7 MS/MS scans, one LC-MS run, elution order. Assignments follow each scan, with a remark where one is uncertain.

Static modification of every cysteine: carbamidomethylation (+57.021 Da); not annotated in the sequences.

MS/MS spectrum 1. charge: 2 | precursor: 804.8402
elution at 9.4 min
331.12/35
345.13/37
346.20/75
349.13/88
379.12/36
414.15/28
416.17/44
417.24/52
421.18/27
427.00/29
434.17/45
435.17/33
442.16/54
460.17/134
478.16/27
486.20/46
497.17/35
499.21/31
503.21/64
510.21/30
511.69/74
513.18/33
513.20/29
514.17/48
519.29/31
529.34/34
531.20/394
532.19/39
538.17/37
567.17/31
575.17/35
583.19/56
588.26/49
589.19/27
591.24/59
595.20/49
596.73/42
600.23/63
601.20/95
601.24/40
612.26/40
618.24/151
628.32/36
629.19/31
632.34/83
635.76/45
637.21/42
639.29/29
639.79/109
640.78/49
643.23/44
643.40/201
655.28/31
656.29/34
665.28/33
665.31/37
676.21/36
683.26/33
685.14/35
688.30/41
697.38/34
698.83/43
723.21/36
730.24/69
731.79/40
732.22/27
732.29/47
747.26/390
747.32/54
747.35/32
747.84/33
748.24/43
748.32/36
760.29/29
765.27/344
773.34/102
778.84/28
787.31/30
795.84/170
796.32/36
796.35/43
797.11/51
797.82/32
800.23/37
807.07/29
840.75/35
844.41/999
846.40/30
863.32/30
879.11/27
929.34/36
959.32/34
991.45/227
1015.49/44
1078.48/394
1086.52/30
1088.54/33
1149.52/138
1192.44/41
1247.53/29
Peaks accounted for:
m/z 346.20: y(3) +AQK
m/z 417.24: y(4) +A
m/z 632.34: y(6) +NT
m/z 747.35: y(7) +D
m/z 844.41: y(8) +P
m/z 991.45: y(9) +M(ox)
m/z 1078.48: y(10) +S
m/z 1149.52: y(11) +A
m/z 639.29: y(12)^2+ +Q
m/z 747.32: y(14)^2+ +TD
m/z 460.17: b(4)
m/z 531.20: b(5) +A
m/z 618.24: b(6) +S
m/z 765.27: b(7) +M(ox)
m/z 1192.44: b(11)
m/z 688.30: y(13)-NH3^2+
m/z 442.16: b(4)-H2O
m/z 513.20: b(5)-H2O
m/z 514.17: b(5)-NH3
m/z 600.23: b(6)-H2O
m/z 601.20: b(6)-NH3
m/z 747.26: b(7)-H2O
m/z 748.24: b(7)-NH3
m/z 795.84: precursor-H2O^2+
m/z 796.32: precursor-NH3^2+
m/z 331.12: int(DNT)
m/z 416.17: int(TDQA)
m/z 434.17: int(QASM(ox))
Call: N(deam)TDQASM(ox)PDNTAAQK
Chance of being right: 0.80
Alternative assignments: NTDQ(deam)ASM(ox)PDNTAAQK (confidence 0.20)
Too few site-determining ions to place the modification firmly.
Neutral mass: 1607.666 Da

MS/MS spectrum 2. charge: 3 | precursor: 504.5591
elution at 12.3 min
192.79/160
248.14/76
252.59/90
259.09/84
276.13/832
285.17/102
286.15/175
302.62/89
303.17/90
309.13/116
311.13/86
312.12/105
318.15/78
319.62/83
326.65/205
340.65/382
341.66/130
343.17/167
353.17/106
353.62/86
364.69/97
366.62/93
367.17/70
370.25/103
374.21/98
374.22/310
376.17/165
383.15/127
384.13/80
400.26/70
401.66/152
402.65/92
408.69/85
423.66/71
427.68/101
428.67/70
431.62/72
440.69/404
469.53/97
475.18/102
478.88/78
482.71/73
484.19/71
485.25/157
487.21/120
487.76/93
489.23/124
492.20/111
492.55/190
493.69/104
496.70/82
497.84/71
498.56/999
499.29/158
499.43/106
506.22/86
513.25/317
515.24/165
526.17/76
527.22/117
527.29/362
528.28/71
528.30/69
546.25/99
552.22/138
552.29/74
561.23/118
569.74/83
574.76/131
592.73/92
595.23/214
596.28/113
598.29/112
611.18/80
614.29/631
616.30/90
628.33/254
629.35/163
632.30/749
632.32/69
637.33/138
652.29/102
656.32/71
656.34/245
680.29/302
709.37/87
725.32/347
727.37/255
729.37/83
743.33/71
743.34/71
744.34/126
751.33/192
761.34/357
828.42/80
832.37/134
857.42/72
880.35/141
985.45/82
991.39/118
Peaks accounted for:
m/z 303.17: y(2) +QR
m/z 374.22: y(3) +A
m/z 632.30: y(5) +EE
m/z 761.34: y(6) +E
m/z 832.37: y(7) +A
m/z 285.17: b(2) +RQ
m/z 276.13: b(4)^2+ +LE(al)
m/z 680.29: b(5) +E
m/z 340.65: b(5)^2+
m/z 751.33: b(6) +A
m/z 376.17: b(6)^2+
m/z 440.69: b(7)^2+ +E
m/z 569.74: b(9)^2+ +EE
m/z 286.15: y(2)-NH3
m/z 485.25: y(4)-H2O
m/z 614.29: y(5)-H2O
m/z 743.33: y(6)-H2O
m/z 367.17: b(6)-H2O^2+
m/z 991.39: b(8)-H2O
m/z 496.70: b(8)-NH3^2+
m/z 561.23: b(9)-NH3^2+
m/z 370.25: a(3)
m/z 498.56: precursor-H2O^3+
m/z 259.09: int(EE)
Call: RQLEEAEEEAQR + an aluminium ion in place of three protons (+23.958 Da) (site open)
Chance of being right: 0.90
Neutral mass: 1510.655 Da

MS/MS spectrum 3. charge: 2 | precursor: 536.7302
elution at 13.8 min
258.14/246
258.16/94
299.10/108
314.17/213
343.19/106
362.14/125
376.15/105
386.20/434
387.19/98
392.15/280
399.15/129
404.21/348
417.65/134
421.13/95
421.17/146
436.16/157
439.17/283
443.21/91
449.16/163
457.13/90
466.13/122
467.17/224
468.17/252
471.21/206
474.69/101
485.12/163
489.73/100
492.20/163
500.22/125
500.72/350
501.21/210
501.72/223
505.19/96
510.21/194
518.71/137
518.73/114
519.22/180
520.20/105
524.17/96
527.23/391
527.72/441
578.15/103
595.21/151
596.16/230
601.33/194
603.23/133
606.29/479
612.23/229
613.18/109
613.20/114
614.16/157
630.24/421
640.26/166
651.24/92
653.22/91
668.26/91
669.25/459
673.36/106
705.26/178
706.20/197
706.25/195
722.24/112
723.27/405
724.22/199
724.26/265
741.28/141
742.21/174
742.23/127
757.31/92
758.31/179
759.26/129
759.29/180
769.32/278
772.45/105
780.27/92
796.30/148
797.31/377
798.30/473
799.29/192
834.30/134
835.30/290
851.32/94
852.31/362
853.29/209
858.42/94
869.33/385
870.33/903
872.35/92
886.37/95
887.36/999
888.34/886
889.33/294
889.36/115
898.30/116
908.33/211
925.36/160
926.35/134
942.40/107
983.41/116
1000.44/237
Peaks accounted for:
m/z 404.21: y(3) +EQK
m/z 606.29: y(5) +AM
m/z 759.29: y(6) +E(al)
m/z 888.34: y(7) +E
m/z 501.21: y(8)^2+ +L
m/z 314.17: b(3) +ALE
m/z 467.17: b(4) +E(al)
m/z 669.25: b(6) +AM
m/z 798.30: b(7) +E
m/z 926.35: b(8) +Q
m/z 258.14: y(2)-NH3
m/z 386.20: y(3)-H2O
m/z 387.19: y(3)-NH3
m/z 741.28: y(6)-H2O
m/z 870.33: y(7)-H2O
m/z 436.16: y(7)-NH3^2+
m/z 983.41: y(8)-H2O
m/z 492.20: y(8)-H2O^2+
m/z 449.16: b(4)-H2O
m/z 520.20: b(5)-H2O
m/z 651.24: b(6)-H2O
m/z 780.27: b(7)-H2O
m/z 908.33: b(8)-H2O
m/z 439.17: a(4)
m/z 527.72: precursor-H2O^2+
m/z 485.12: int(EE(al)AM)
m/z 501.72: y(8)^2+ isotope
Call: ALEEAMEQK, carrying an aluminium ion in place of three protons (+23.958 Da) at an undetermined site
Chance of being right: 0.90
Neutral mass: 1071.446 Da

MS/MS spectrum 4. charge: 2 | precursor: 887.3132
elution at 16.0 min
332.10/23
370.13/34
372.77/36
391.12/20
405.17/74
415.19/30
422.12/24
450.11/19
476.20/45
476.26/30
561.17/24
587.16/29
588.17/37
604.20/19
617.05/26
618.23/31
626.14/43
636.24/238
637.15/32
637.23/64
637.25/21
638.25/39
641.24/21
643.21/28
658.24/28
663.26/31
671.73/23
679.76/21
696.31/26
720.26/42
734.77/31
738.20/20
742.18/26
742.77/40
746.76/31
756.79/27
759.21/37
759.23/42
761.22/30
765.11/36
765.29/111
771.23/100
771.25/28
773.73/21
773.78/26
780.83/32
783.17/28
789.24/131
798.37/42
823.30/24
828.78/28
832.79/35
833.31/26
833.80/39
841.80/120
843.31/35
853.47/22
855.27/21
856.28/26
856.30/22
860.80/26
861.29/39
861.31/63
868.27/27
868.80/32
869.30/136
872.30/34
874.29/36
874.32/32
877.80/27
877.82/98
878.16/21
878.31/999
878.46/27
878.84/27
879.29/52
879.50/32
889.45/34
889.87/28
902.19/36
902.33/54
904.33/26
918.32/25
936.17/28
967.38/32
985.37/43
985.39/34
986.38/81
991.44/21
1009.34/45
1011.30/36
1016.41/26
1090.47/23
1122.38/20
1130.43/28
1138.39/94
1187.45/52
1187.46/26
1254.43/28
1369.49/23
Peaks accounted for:
m/z 405.17: y(3) +DDR
m/z 476.20: y(4) +A
m/z 636.24: y(5) +C
m/z 765.29: y(6) +E
m/z 991.44: y(8) +LL
m/z 1130.43: y(9) +D(al)
m/z 1187.46: y(10) +G
m/z 742.77: y(12)^2+ +CH
m/z 450.11: b(3) +ECC
m/z 587.16: b(4) +H
m/z 783.17: b(6) +GD(al)
m/z 1009.34: b(8) +LL
m/z 1138.39: b(9) +E
m/z 618.23: y(5)-H2O
m/z 422.12: a(3)
m/z 878.31: precursor-H2O^2+
Call: ECCHGDLLECADDR plus an aluminium ion in place of three protons (+23.958 Da), site not determined
Chance of being right: 0.90
Neutral mass: 1772.612 Da

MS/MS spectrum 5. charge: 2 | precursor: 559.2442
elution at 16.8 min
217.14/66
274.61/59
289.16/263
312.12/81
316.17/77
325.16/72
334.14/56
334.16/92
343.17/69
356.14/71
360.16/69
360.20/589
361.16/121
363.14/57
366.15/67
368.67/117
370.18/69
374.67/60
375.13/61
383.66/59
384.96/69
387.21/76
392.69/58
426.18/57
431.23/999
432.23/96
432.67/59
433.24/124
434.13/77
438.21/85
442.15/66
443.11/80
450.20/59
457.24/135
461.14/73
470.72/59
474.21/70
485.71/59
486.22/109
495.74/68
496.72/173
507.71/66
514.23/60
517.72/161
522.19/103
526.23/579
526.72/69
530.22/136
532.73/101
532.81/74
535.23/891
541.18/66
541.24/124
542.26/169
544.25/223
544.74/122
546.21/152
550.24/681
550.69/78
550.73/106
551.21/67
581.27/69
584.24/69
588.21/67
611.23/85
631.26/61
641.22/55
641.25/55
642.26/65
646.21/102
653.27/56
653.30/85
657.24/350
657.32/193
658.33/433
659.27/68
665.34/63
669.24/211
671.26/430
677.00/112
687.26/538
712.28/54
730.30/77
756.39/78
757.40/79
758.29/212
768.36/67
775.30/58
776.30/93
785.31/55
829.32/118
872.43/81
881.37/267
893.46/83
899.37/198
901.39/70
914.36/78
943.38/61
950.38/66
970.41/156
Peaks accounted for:
m/z 289.16: y(2) +NR
m/z 360.20: y(3) +A
m/z 431.23: y(4) +A
m/z 584.24: y(5) +E(al)
m/z 671.26: y(6) +S
m/z 392.69: y(7)^2+ +L
m/z 899.37: y(8) +D
m/z 970.41: y(9) +A
m/z 485.71: y(9)^2+
m/z 334.14: b(3) +FAD
m/z 687.26: b(6) +LSE(al)
m/z 758.29: b(7) +A
m/z 829.32: b(8) +A
m/z 943.38: b(9) +N
m/z 343.17: y(3)-NH3
m/z 653.27: y(6)-H2O
m/z 881.37: y(8)-H2O
m/z 669.24: b(6)-H2O
m/z 730.30: a(7)
m/z 550.24: precursor-H2O^2+
m/z 550.73: precursor-NH3^2+
Call: FADLSEAANR with an aluminium ion in place of three protons (+23.958 Da); the site is not settled
Chance of being right: 0.90
Neutral mass: 1116.474 Da

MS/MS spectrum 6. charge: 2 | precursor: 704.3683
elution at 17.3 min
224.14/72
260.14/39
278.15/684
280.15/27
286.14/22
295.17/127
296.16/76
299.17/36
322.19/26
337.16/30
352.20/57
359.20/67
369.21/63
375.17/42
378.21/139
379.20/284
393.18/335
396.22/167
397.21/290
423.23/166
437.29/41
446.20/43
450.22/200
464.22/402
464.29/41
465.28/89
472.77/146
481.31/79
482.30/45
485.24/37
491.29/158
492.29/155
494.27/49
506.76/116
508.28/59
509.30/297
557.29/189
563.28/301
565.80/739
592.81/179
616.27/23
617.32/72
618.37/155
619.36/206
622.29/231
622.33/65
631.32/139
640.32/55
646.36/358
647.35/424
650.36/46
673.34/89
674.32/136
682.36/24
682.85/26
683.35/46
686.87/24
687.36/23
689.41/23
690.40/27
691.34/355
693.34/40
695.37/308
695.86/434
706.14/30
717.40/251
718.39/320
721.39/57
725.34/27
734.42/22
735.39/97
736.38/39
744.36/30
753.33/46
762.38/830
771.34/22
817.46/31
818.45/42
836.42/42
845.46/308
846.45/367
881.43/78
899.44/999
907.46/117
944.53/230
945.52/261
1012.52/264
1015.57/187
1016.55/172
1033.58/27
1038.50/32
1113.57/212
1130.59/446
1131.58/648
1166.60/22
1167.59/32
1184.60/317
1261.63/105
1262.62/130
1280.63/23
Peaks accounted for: nothing assigned
Call: not identified
Neutral mass: 1406.722 Da

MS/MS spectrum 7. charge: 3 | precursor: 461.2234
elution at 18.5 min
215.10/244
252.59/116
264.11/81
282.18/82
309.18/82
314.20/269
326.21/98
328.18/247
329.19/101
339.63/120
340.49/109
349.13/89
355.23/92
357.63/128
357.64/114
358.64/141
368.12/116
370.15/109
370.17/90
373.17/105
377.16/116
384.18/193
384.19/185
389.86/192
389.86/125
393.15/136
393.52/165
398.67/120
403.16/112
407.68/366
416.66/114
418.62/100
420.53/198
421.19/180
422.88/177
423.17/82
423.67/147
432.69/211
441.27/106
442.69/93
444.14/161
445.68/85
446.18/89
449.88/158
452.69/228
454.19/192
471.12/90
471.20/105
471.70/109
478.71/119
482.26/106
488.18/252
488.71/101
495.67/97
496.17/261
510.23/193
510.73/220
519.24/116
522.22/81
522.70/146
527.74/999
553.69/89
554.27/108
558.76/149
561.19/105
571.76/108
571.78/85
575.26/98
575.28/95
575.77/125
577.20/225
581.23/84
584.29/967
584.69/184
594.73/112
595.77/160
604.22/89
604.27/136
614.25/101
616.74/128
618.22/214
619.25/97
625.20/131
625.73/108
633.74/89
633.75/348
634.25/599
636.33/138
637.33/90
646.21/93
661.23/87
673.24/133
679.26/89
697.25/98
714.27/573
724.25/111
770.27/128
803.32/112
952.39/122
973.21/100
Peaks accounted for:
m/z 575.28: y(4)
m/z 714.27: y(5) +D(al)
m/z 357.64: y(5)^2+
m/z 471.20: y(7)^2+ +QV
m/z 527.74: y(8)^2+ +L
m/z 584.29: y(9)^2+ +L
m/z 215.10: b(2) +DV
m/z 441.27: b(4) +LL
m/z 604.27: b(10)^2+
m/z 314.20: y(2)-NH3
m/z 697.25: y(5)-NH3
m/z 519.24: y(8)-NH3^2+
m/z 575.77: y(9)-NH3^2+
m/z 355.23: int(LLQ)
m/z 471.70: y(7)^2+ isotope
Call: DVLLQVDDERR with an aluminium ion in place of three protons (+23.958 Da); the site is not settled
Chance of being right: 0.90
Neutral mass: 1380.648 Da

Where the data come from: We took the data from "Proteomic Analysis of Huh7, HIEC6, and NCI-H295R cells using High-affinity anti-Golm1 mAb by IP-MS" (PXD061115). Derived from Homo sapiens. Peptides were generated by digestion with trypsin. The instrument in this experiment was Bruker Daltonics timsTOF series.